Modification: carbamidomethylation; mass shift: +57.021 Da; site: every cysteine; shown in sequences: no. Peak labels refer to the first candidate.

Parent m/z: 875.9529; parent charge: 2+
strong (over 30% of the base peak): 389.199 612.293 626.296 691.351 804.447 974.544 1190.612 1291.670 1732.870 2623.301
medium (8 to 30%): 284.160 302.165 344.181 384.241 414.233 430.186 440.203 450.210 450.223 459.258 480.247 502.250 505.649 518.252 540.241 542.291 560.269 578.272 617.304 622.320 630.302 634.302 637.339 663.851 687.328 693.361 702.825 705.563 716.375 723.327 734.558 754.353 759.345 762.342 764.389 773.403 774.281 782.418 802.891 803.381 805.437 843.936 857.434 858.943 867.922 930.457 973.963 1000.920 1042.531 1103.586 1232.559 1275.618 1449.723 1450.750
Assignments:
450.223 y4
578.272 y5 +Q
691.351 y6 +L
804.447 y7 +L
459.258 y8^2+ +L
974.544 y9 +G
1103.586 y10 +E
1190.612 y11 +S
1291.670 y12 +T
1449.723 y14 +SA
302.165 b3 +TSI
389.199 b4 +S
560.269 y5-H2O
637.339 y12-H2O^2+
716.375 y14-H2O^2+
773.403 y15-NH3^2+
284.160 b3-H2O
630.302 b7-H2O
759.345 b8-H2O
1042.531 b11-H2O
Peptide call: TSISATSEGLLLQDTSK
Confidence in the match: 99%
Mods: none | Chemical formula: C73H127N19O30 | Calculated monoisotopic mass: 1749.8996 Da | Mass error: -4.8 ppm | Bonds covered: 11 of 16 | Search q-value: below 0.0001 | Order not shown by the fragments: T1-I3, D14-K17

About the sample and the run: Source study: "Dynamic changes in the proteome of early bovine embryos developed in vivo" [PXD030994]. Sample origin: Bos taurus. The study follows proteome changes across preimplantation development of bovine embryos produced in vivo in superovulated, inseminated donor cows. Pools of embryos at successive stages (8-12 cell, morula, compact morula, blastocyst in these runs) were compared by label-free spectral counting, with pairwise comparisons between consecutive stages. Recorded for this sample: strain: Holstein (donor dams); material: pooled embryos; setting: developed in vivo; time: blastocyst. The peptides result from digestion with trypsin. The instrument used was timsTOF Pro.